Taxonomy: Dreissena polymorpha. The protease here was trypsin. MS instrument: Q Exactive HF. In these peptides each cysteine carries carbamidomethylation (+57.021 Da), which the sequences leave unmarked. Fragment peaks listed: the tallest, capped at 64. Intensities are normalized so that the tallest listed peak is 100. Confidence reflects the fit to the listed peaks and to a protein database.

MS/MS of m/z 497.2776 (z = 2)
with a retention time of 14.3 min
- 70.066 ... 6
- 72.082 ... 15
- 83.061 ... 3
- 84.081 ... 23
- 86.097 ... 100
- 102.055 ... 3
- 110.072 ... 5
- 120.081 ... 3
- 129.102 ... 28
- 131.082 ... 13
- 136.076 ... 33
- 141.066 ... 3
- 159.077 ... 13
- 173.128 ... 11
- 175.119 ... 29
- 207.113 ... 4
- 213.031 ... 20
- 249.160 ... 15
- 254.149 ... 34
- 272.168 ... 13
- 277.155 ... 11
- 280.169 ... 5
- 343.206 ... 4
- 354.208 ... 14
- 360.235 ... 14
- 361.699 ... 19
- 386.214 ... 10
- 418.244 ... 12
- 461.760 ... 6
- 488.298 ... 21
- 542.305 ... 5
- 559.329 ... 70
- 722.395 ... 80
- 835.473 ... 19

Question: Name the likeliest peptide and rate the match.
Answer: ASLYAQGKR
Match confidence: firm

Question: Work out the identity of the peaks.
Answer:
175.119 → y1
360.235 → y3
488.298 → y4
559.329 → y5
280.169 → y5++
722.395 → y6
361.699 → y6++
835.473 → y7
418.244 → y7++
461.760 → y8++
159.077 → b2
343.206 → y3-NH3
542.305 → y5-NH3
141.066 → b2-H2O
254.149 → b3-H2O
131.082 → a2
249.160 → int(LY-CO)
277.155 → int(LY)
84.081 → immonium K-NH3
86.097 → immonium L/I
136.076 → immonium Y

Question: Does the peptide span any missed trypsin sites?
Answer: Cleavage was missed after K8, for a total of 1.

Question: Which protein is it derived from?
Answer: 60S ribosomal protein L44 (DPMN_042381, A0A9D4CYG6), residues 33 to 41.

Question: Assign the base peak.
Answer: The m/z 86.097 peak is immonium L/I, meaning the immonium ion of leucine or isoleucine.

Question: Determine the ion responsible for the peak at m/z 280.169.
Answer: The peak at m/z 280.169 is assigned to y5++, which represents the last 5 residues (AQGKR), charge 2+.